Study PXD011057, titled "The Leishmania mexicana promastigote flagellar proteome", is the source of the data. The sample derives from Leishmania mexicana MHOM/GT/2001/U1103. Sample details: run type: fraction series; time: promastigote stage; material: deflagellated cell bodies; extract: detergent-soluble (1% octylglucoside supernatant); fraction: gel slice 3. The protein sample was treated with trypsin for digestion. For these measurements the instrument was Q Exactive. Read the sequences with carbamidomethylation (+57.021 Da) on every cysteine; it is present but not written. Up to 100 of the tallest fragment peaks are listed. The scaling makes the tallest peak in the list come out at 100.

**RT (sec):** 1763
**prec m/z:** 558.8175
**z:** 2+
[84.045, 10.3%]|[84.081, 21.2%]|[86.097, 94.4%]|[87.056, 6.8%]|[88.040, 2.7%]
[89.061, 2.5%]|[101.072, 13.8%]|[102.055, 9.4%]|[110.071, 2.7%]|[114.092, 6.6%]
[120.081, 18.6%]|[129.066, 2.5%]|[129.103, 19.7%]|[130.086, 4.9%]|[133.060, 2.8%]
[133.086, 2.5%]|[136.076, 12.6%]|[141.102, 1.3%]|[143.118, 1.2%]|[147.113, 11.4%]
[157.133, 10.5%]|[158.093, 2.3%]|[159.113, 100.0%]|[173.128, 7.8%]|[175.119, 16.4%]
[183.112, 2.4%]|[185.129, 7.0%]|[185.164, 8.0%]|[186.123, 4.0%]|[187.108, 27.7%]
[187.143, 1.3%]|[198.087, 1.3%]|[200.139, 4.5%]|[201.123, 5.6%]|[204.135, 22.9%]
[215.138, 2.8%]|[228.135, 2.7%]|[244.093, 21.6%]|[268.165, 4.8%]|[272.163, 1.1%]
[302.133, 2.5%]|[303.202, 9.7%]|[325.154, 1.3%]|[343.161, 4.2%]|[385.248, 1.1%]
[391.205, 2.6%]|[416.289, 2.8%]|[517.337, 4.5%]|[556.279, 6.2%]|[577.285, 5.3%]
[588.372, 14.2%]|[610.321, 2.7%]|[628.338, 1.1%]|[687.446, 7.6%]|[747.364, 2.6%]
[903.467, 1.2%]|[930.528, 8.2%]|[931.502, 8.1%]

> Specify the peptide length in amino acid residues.
Number of residues: 11.

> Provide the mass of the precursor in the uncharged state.
Mass (neutral) 1115.620 Da, computed as (m/z − 1.00728) × 2.

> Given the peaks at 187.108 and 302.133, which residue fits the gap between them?
Here the gap is 115.025, a match for aspartate (D) with its residue mass of 115.027.

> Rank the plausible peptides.
1) SVDQVATLVGK	high, 99%

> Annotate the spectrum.
immonium Q-NH3 (84.045), immonium K-NH3 (84.081), immonium L/I (86.097), immonium D (88.040), immonium Q (101.072), y(1)-H2O+ (129.103), y(1)-NH3+ (130.086), y(1)+ (147.113), a(2)+ (159.113), y(2)-H2O+ (186.123), b(2)+ (187.108), int. TL-CO (187.143), int. QV-CO (200.139), y(2)+ (204.135), int. TL (215.138), int. QV (228.135), int. DQ (244.093), int. VAT (272.163), b(3)+ (302.133), y(3)+ (303.202), int. VDQ (343.161), int. VATL (385.248), y(4)+ (416.289), y(5)+ (517.337), y(6)+ (588.372), y(7)+ (687.446), y(9)+ (930.528)

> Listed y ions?
y1, y2, y3, y4, y5, y6, y7 and y9.